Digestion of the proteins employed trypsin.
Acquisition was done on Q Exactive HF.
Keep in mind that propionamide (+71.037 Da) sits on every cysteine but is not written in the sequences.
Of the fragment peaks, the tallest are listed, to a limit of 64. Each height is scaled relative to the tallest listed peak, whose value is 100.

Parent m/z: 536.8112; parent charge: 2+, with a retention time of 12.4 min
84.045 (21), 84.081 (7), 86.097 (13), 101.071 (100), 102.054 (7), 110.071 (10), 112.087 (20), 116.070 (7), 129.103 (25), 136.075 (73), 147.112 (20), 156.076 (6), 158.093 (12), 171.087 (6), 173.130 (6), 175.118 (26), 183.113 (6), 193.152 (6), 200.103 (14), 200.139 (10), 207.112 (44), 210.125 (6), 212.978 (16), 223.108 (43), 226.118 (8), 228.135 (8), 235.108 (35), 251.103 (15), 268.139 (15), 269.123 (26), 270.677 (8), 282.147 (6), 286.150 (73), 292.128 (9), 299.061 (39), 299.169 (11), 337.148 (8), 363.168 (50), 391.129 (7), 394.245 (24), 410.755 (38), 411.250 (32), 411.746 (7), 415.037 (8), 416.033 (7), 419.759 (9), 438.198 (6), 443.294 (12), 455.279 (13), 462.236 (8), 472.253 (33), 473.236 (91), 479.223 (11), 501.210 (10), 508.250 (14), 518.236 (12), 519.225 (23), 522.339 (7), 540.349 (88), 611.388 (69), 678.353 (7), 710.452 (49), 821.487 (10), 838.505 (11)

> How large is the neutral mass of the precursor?
A neutral mass of 1071.608 Da follows from (m/z − 1.00728) × 2.

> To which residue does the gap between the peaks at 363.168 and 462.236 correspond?
A gap of 99.068 fits valine (V), residue mass 99.068.

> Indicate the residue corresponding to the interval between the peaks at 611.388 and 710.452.
Measured gap 99.064 versus residue mass 99.068: a match to valine (V).

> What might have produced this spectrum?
{"YAQVAPPAKK": 0.99}

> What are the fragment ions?
immonium Q-17: 84.045
immonium K-17: 84.081
immonium Q: 101.071
y1-18: 129.103
immonium Y: 136.075
y1: 147.112
a2: 207.112
b2: 235.108
y5(2+): 270.677
AQV internal: 299.169
b3: 363.168
PPAK internal: 394.245
y8-17(2+): 411.250
y8(2+): 419.759
y4: 443.294
y9(2+): 455.279
b4: 462.236
y5: 540.349
y6: 611.388
y7: 710.452
y8-17: 821.487
y8: 838.505

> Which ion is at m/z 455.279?
m/z 455.279 represents y9(2+), namely the last 9 residues (AQVAPPAKK), charge 2+.

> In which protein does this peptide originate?
N-acylglucosamine 2-epimerase (RENBP, Q2KIS1), residues 94 to 103.